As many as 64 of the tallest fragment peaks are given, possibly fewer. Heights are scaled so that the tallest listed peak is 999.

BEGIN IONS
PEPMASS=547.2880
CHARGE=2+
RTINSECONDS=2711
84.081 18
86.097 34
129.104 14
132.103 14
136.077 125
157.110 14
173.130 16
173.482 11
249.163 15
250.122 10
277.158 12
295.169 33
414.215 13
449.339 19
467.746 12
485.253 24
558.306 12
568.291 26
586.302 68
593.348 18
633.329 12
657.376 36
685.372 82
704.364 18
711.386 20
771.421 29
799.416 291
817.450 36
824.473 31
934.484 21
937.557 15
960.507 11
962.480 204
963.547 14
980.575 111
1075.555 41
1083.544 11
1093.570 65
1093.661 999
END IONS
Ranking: {"RQEATVNYL": "very strong, 99%"}
Share of listed intensity explained: 43%
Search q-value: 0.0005
Protein match: Tetratricopeptide repeat protein 17 (TTC17, Q96AE7)
Residues: 71-79
Organism: Homo sapiens
Measured neutral mass: 1092.561 Da
Fragment ions:
ion	m/z
L/I immonium	86.097
y(1)	132.103
Y immonium	136.077
y(2)-18	277.158
y(2)	295.169
b(3)	414.215
b(4)	485.253
a(5)	558.306
b(5)-18	568.291
b(5)	586.302
a(6)	657.376
b(6)	685.372
a(7)	771.421
b(7)	799.416
a(8)	934.484
b(8)	962.480
precursor	1093.570

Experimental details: Derived from Homo sapiens. Recorded for this sample: run type: fraction series; strain: SK-N-MC expressing HLA-A*02:01; material: cells; health: Ewing sarcoma; treatment: untreated; extract: HLA class I peptides (bb7.2 immunoprecipitation); fraction: 7. Protease digestion: not performed. Acquisition was done on Orbitrap Fusion.